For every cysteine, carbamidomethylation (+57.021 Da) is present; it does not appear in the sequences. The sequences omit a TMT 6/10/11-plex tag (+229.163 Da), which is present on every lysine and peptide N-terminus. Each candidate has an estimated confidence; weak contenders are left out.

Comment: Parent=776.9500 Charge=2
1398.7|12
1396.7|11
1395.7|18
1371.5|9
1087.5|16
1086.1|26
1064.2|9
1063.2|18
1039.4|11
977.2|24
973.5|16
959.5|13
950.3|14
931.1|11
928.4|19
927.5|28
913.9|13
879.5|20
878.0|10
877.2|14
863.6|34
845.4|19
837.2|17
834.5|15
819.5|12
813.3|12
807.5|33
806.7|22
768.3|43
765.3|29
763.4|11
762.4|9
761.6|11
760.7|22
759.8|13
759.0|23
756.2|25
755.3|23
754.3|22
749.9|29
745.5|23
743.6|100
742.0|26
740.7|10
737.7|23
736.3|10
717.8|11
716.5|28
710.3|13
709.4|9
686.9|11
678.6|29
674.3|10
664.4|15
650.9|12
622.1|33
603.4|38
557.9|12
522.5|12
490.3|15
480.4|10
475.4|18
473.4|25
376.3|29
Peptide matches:
* GNLCYILNK (confidence 0.99)
Modifications: only the fixed ones
Matched intensity: 17%
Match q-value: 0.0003
Source protein: Zinc finger protein Rlf (RLF, Q13129)
Protein's organism: Homo sapiens
Labelled peaks:
y1: 376.3
y2-NH3: 473.4
y2: 490.3
y3: 603.4
b4: 674.3
y4: 716.5
prec-H2O++: 768.3
y5: 879.5

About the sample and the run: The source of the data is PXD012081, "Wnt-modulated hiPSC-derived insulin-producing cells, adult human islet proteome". Sample species: Homo sapiens. Experimental condition: run type: fraction series; material: hiPSC-derived pancreatic endocrine cells and adult pancreatic islets (mixed in TMT pool); extract: basic pH reversed-phase peptide fraction. Cleaved with trypsin. Spectra were acquired by CID fragmentation; the instrument was Orbitrap Fusion. Expect fragment mass errors of up to 0.5 m/z.